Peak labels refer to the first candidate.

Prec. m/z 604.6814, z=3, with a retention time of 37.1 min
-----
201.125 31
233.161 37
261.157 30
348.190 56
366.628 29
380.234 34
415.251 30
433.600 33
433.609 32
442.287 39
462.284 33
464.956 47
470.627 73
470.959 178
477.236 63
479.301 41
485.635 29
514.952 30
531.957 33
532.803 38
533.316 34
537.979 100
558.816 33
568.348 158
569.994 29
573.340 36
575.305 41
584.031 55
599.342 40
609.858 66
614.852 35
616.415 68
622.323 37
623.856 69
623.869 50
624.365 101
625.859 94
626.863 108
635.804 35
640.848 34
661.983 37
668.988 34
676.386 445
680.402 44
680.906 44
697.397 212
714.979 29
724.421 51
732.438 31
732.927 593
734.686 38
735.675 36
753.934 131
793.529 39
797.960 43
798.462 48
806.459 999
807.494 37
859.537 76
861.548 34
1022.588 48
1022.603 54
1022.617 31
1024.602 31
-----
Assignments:
  616.415 y5+
  859.537 y7+
  1022.603 y8+
  568.348 y9++
  625.859 y10++
  676.386 y11++
  732.927 y12++
  806.459 y13++
  537.979 y13+++
  201.125 b2+
  348.190 b3+
  724.421 y12-NH3++
  477.236 FLTD internal
Likeliest peptide: SLFLTDLYKDRKLLS
Confidence: 0.99
Mods: none; Theoretical neutral mass: 1811.0193 Da; Error: +1.7 ppm; Explained intensity: 53%; Neutral mass: 1811.022 Da; Order not fixed by the main ion series: S1-L2, K9-D10, R11-S15

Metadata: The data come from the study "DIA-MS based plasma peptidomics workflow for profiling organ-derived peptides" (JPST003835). Material from Mus musculus was analysed. Experimental condition: material: cerebellum; extract: endogenous peptide extract. A protease was not used on the sample before the peptides were measured. The instrument in this experiment was timsTOF HT.